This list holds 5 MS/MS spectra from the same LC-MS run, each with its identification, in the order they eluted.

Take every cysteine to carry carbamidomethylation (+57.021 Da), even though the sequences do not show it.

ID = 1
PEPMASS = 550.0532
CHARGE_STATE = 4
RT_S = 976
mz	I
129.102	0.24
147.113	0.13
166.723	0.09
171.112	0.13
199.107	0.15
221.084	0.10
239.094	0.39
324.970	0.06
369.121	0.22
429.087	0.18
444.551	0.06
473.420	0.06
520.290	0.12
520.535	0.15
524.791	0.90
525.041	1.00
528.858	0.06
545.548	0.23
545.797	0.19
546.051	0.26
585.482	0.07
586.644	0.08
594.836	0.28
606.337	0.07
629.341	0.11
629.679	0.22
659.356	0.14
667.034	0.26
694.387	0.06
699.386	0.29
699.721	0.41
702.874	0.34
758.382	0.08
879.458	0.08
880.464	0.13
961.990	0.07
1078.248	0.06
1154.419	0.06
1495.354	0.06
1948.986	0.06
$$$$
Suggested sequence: TPIKPQQSESSASRPTLNKK (confidence 0.90)
Error: -1.2 ppm | Explained intensity: 72% | Observed mass: 2196.184 Da
Peak identities: y1-H2O 129.102, y1 147.113, a2 171.112, b2 199.107, y19⁴⁺ 524.791, y19⁴⁺ 13C 525.041, precursor-H2O⁴⁺ 545.548, precursor-NH3⁴⁺ 545.797, precursor-NH3⁴⁺ 13C 546.051, y16³⁺ 586.644, y11²⁺ 594.836, y17³⁺ 629.341, y17³⁺ 13C 629.679, y12²⁺ 659.356, y18³⁺ 667.034, y19³⁺ 699.386, y19³⁺ 13C 699.721, y13²⁺ 702.874, y16²⁺ 879.458, b18²⁺ 961.990

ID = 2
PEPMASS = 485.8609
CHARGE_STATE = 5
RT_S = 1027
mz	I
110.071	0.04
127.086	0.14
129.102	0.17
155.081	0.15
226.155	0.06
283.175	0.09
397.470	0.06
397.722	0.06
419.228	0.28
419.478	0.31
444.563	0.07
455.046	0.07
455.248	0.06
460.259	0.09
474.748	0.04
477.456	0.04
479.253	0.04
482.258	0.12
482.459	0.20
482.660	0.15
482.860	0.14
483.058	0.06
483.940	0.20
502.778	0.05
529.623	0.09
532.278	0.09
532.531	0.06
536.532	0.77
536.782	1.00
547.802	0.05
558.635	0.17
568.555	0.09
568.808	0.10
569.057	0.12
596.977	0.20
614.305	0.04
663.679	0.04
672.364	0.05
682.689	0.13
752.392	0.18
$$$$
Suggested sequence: GPKPGSLDSHAAGRPPARPSVSQR (confidence 0.90)
Error: -2.2 ppm | Explained intensity: 42% | Observed mass: 2424.268 Da
Peak identities: imm(H) 110.071, a2 127.086, b2 155.081, b3 283.175, b14³⁺ 444.563, y22⁵⁺ 455.046, y22⁵⁺ 13C 455.248, y13³⁺ 460.259, precursor-H2O⁵⁺ 482.258, precursor-NH3⁵⁺ 482.459, precursor-NH3⁵⁺ 13C 482.660, precursor-NH3⁵⁺ 13C2 482.860, precursor-NH3⁵⁺ 13C3 483.058, y14³⁺ 483.940, y15³⁺ 529.623, y10²⁺ 547.802, y16³⁺ 558.635, y17³⁺ 596.977, y19³⁺ 663.679, y20³⁺ 682.689, b8 752.392

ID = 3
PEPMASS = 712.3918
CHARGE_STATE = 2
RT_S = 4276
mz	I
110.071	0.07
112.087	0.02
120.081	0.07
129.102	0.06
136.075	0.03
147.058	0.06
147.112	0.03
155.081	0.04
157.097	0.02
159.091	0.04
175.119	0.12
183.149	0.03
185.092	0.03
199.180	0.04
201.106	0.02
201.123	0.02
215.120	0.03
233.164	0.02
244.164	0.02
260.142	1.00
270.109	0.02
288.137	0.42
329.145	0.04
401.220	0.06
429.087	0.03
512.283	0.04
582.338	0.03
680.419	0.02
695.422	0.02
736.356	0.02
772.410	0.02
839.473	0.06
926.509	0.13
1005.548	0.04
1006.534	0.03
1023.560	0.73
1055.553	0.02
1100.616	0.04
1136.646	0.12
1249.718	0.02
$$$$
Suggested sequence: (+43.01)-MLLPSGSLFFLR (confidence 0.99)
Error: -0.2 ppm | Explained intensity: 84% | Observed mass: 1422.769 Da
Peak identities: imm(R-NH3) 112.087, imm(F) 120.081, a1 147.058, int. PS-CO 157.097, y1 175.119, int. PS 185.092, int. SL 201.123, a2 260.142, b2 288.137, int. PSGS 329.145, b3 401.220, y9²⁺ 512.283, y4 582.338, y5 695.422, y7 839.473, y8 926.509, y9-H2O 1005.548, y9-NH3 1006.534, y9 1023.560, y10 1136.646, y11 1249.718

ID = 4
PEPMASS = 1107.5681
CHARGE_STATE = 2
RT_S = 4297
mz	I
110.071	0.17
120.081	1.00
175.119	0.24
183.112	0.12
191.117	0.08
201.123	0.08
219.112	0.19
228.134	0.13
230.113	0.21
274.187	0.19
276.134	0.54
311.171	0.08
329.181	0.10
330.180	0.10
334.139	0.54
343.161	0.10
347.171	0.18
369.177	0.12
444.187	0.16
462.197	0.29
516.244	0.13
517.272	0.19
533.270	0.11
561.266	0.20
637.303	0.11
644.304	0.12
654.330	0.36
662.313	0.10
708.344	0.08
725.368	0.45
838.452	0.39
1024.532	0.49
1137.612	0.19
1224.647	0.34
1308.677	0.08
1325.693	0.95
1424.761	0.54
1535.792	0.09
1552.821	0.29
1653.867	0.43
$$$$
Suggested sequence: GAFADVTQVTSLWLAHNEVR (confidence 0.99)
Error: -0.6 ppm | Explained intensity: 97% | Observed mass: 2213.122 Da
Peak identities: imm(H) 110.071, imm(F) 120.081, y1 175.119, int. VT-H2O 183.112, int. AF-CO 191.117, int. VT 201.123, int. AF 219.112, int. QV 228.134, int. TQ 230.113, y2 274.187, b3 276.134, int. VTQ-H2O 311.171, int. VTQ 329.181, int. FAD 334.139, int. NEV 343.161, b4 347.171, b5-H2O 444.187, b5 462.197, y4 517.272, a6 533.270, b6 561.266, y5-NH3 637.303, b7-H2O 644.304, y5 654.330, b7 662.313, y6-NH3 708.344, y6 725.368, y7 838.452, y8 1024.532, y9 1137.612, y10 1224.647, y11-NH3 1308.677, y11 1325.693, y12 1424.761, y13-NH3 1535.792, y13 1552.821, y14 1653.867

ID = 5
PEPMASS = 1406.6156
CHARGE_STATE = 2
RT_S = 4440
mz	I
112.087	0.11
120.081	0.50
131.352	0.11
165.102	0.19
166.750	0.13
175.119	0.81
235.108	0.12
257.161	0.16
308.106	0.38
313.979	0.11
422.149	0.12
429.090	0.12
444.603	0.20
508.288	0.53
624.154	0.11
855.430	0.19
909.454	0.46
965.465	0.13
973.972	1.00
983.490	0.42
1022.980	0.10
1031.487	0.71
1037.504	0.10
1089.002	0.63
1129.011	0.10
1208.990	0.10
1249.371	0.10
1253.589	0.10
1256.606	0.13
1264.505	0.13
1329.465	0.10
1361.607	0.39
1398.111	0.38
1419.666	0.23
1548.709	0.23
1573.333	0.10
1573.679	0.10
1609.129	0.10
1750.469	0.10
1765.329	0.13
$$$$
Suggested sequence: FCNVDDDELREYCIQAFESFVR (confidence 0.99)
Error: -3.6 ppm | Explained intensity: 72% | Observed mass: 2811.217 Da
Peak identities: imm(R-NH3) 112.087, imm(F) 120.081, y1 175.119, int. SF 235.108, y2-NH3 257.161, b2 308.106, b3 422.149, y4 508.288, y7 855.430, y14²⁺ 909.454, y15²⁺ 973.972, y8 983.490, y16-NH3²⁺ 1022.980, y16²⁺ 1031.487, y17²⁺ 1089.002, y10 1256.606, precursor-NH3²⁺ 1398.111, y11 1419.666, y12 1548.709

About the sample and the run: Species sampled: Homo sapiens. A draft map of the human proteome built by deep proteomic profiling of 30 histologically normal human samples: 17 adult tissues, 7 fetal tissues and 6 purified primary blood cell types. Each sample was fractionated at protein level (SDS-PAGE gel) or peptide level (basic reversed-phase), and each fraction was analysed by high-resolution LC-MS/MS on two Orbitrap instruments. The protease here was trypsin. Which fragmentation method? HCD.